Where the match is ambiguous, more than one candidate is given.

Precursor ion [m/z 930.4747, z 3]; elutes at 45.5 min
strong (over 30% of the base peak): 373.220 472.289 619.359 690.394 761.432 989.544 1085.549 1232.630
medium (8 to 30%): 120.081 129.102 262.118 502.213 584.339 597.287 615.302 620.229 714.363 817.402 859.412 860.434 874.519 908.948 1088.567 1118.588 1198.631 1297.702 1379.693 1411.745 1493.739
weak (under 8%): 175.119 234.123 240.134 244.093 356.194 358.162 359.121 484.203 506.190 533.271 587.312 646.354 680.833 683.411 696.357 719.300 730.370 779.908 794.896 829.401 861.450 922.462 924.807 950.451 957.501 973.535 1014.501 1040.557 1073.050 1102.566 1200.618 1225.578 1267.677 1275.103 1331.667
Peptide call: KLVMDQ[Deamidated]RTEEEVEEVLDVIGNQSK [70%]
Observed mass: 2788.402 Da
Peak annotations: {"129.102": "y1-H2O", "358.162": "int(EEV)", "373.220": "y7++", "472.289": "b4", "533.271": "y5", "587.312": "b5", "646.354": "y6", "680.833": "b11++", "730.370": "b12++", "779.908": "y14++", "794.896": "b13++", "859.412": "b14++", "860.434": "y8", "908.948": "b15++", "924.807": "prec-NH3+++", "950.451": "y17-H2O++", "973.535": "y9", "1014.501": "b17-NH3++", "1085.549": "b9-NH3", "1102.566": "b9", "1411.745": "y13-H2O"}

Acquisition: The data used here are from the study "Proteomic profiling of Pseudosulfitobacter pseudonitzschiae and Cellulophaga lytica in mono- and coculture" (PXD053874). Species in the dataset: Cellulophaga lytica and Pseudosulfitobacter pseudonitzschiae. The study examines how coculture on agar affects the proteomes of the marine bacteria Pseudosulfitobacter pseudonitzschiae SW and Cellulophaga lytica PlyA2, which interact through microbial hitchhiking. Monocultures of each strain and cocultures were grown on rich marine agar, with four biological replicate plates per condition, and analysed by label-free shotgun proteomics. Digestion of the proteins employed trypsin. Note that the data were acquired on Orbitrap Exploris 480 with HCD fragmentation.